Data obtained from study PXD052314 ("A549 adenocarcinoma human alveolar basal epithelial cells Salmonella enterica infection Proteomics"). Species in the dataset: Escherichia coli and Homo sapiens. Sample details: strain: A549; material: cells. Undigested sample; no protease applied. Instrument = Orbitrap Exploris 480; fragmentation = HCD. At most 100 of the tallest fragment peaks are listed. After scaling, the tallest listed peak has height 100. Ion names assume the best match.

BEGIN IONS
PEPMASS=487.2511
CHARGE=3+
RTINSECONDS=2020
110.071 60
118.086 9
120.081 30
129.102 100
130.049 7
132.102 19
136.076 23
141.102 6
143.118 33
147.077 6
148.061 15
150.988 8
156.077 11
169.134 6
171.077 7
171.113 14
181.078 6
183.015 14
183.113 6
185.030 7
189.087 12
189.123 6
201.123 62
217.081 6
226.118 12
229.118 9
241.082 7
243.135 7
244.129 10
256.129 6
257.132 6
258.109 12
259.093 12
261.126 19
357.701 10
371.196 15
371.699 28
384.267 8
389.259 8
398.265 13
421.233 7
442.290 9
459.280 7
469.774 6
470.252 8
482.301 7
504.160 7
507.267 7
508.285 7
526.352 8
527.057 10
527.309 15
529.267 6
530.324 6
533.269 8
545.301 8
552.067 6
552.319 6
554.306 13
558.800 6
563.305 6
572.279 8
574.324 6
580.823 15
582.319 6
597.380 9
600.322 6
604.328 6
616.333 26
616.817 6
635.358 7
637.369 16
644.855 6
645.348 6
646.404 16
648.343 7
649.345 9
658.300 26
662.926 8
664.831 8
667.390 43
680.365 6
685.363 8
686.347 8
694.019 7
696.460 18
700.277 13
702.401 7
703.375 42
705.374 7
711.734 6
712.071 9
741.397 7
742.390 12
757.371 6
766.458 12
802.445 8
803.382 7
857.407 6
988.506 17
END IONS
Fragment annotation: y1 (132.10), a2 (201.12), b2 (229.12), y2-H2O (243.14), b5-H2O++ (256.13), y3-H2O (371.20), b5 (529.27), y4 (545.30), y10++ (558.80), y5 (616.33), b6 (658.30), b12++ (664.83), y6-H2O (685.36), y6-NH3 (686.35), y6 (703.38), b7 (757.37), y7 (802.45), y9 (988.51)
Proposed sequence: DIDKGEVSARQEL [confident, 99%]
Calculated monoisotopic mass: 1458.7314 Da; Precursor error: +0.0 ppm; Explained intensity: 23%; Bonds covered: 9 of 12; Source protein: Elongation factor 2 (EEF2, P13639); Location: 616-628; Protein's organism: Homo sapiens; Neutral mass: 1458.731 Da; Residues the ladder does not order: D1-I2, R10-E12